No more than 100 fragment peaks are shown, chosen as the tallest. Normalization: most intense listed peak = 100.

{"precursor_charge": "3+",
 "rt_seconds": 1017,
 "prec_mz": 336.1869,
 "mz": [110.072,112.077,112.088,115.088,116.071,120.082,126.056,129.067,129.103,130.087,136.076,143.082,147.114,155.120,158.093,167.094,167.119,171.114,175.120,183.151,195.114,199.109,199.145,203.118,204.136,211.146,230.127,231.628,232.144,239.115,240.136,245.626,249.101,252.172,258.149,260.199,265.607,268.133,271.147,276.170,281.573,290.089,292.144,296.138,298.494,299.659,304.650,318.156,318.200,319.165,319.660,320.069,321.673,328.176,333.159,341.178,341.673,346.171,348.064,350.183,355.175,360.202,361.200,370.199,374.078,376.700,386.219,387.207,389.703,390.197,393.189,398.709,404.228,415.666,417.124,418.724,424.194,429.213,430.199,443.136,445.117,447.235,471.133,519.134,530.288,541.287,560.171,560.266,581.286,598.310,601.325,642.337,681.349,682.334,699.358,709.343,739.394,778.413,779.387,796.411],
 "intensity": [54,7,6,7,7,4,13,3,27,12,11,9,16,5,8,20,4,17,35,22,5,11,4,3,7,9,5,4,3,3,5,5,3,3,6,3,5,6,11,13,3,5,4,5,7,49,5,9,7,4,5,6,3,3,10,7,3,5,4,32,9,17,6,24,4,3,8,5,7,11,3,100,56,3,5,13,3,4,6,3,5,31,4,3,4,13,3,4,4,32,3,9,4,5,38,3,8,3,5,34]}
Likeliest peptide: IPPTH(cam)QTR [favoured]
Identified fragments: y6++ (398.709); y3 (404.228); H immonium (110.072); y4++ (299.659); y5 (699.358); y1 (175.120); y6 (796.411); y5++ (350.183); y4 (598.310); y7++ (447.235); a2 (183.151); int PT-CO (171.114); y2 (276.170); int PT (199.109); y6-NH3++ (390.197); b2 (211.146); y1-NH3 (158.093); y3-H2O (386.219); y6-H2O++ (389.703); y7+++ (298.494); y5-H2O++ (341.178); R-NH3 immonium (112.088); y6-NH3 (779.387); int PP (195.114); int TH(cam) (296.138); y5-NH3 (682.334); y5-H2O (681.349); y4-NH3 (581.286); int PP-CO (167.119); y5-NH3++ (341.673); int PTH(cam) (393.189); int TH(cam)Q (424.194)

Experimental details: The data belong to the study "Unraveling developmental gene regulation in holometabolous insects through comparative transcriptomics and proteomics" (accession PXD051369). In terms of species, the sample is from Bombyx mori. Sample conditions: material: whole animal; time: egg, freshly laid (white); stage: egg. The digest was prepared with trypsin. Instrument used: Orbitrap Exploris 480. Fragmentation used: HCD.